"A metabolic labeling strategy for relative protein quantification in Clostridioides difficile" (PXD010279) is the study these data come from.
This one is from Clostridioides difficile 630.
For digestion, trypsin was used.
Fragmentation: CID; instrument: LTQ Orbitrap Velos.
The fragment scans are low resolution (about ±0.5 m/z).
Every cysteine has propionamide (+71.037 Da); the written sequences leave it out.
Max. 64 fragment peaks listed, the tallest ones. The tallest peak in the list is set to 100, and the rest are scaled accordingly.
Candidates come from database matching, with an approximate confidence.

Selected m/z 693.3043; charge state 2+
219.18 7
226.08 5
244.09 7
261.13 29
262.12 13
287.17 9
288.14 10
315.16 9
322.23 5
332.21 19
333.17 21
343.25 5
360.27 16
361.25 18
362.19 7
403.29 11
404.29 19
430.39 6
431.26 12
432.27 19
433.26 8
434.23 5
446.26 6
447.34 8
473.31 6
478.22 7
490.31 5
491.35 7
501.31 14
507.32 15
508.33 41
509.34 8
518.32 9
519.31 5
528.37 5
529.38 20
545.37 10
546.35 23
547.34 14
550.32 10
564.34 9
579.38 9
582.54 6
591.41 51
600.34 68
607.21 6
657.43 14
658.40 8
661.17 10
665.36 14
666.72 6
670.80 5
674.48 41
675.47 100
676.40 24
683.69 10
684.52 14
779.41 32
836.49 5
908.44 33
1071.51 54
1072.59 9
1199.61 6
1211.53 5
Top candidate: SVQYENDDLM(+15.99)R, probability 99%
Modifications: oxidation on M10; Molecular formula: C56H88N16O23S; Error: +0.8 ppm; Bonds covered: 8 of 10; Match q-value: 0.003; Protein's organism: Clostridioides difficile; Observed mass: 1384.594 Da; Peptide ends: one end was not made by the enzyme; Order taken from the database: S1-V2, D8-L9
Fragment annotation: 600.34 (y9(2+)); 1071.51 (y8); 591.41 (y9-H2O(2+)); 908.44 (y7); 779.41 (y6); 333.17 (y5(2+)); 684.52 (parent-H2O(2+)); 665.36 (y5); 550.32 (y4); 1072.59 (y8 iso1); 287.17 (a3); 315.16 (b3); 478.22 (b4); 1199.61 (y9); 607.21 (b5); 322.23 (y2); 836.49 (b7); 1211.53 (b10)